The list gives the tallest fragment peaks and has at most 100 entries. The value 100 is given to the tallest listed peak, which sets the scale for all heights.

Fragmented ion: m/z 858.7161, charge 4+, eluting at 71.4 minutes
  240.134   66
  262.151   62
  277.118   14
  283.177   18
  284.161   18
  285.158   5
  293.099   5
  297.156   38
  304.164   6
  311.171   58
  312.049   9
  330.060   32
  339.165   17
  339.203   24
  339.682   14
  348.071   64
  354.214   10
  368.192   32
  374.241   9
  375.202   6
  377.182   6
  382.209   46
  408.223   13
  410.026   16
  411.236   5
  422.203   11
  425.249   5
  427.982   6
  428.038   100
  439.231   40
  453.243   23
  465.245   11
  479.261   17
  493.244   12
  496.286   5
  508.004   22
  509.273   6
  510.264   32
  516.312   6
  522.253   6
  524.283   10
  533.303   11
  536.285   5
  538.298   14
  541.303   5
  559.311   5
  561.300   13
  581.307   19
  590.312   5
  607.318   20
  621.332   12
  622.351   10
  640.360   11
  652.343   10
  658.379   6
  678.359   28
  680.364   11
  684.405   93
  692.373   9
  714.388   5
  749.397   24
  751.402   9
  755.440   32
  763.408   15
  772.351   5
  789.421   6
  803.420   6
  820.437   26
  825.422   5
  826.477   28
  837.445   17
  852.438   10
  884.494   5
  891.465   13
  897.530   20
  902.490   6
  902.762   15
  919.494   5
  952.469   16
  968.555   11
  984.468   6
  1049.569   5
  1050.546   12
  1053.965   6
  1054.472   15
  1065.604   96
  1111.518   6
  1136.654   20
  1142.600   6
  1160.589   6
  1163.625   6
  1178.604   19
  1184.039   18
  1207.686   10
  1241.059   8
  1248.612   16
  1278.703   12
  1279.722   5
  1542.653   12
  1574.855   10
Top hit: VSTGSLIMIFEVAGAAPAAAPAQAAAPAAAAPAAAAGVK
Match confidence: high
Chemical formula: C153H251N41O46S | Calculated mass: 3430.8283 Da | Matched intensity: 44% | Cleavages seen: 17 of 38 | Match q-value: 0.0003 | Precursor neutral mass: 3430.835 Da | Residues whose order the peaks leave open: V1-I7, V12-A20, P21-Q23, P32-A33, A36-K39
Labelled peaks:
  374.24 y4
  516.31 y6 +AA
  684.41 y8 +PA
  755.44 y9 +A
  826.48 y10 +A
  897.53 y11 +A
  968.56 y12 +A
  1065.60 y13 +P
  533.30 y13^2+
  1136.65 y14 +A
  1207.69 y15 +A
  1278.70 y16 +A
  1574.86 y19 +PAQ
  658.38 b7
  789.42 b8 +M
  902.49 b9 +I
  1049.57 b10 +F
  1178.60 b11 +E
  640.36 b7-H2O
  884.49 b9-H2O
  1160.59 b11-H2O
  240.13 internal AAP
  285.16 internal AAAA
  297.16 internal PAQ
  311.17 internal AAPA
  368.19 internal APAQ
  382.21 internal PAAAA
  408.22 internal PAAAP
  439.23 internal PAQAA
  479.26 internal PAAAPA
  510.26 internal PAQAAA

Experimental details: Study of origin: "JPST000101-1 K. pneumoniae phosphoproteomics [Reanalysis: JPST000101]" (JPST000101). The biological source of the sample is Klebsiella pneumoniae. Phosphoproteomics of bacteria using a phosphopeptide enrichment protocol designed to identify over 1000 phosphopeptides from a single bacterial sample, used to define serine/threonine phosphorylation motifs. Enzymatic digestion was performed using trypsin. Note that the instrument was TripleTOF 5600.